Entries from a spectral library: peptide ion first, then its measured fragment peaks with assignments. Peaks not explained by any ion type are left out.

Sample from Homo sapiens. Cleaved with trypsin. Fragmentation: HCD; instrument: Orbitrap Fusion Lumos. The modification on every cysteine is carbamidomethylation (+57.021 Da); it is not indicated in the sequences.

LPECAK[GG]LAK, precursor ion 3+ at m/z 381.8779
[129.102 999] y1-H2O
[130.086 617] y1-NH3
[133.043 81] imm. C(cam)
[147.112 954] y1
[183.149 148] a2
[200.139 184] y2-H2O
[211.144 123] b2
[218.150 732] y2
[331.234 696] y3
[387.134 394] PEC internal
[427.268 144] AK[GG]L internal
[458.173 157] PECA internal
[474.215 142] CAK[GG] internal
[500.221 124] b4
[515.775 265] y8^2+
[571.259 79] b5
[573.375 202] y4
[587.294 93] CAK[GG]L internal
[644.409 203] y5
[804.439 488] y6
[813.391 85] b6
[915.471 81] y7-H2O
[933.482 382] y7
Assignment confidence: very high, 99%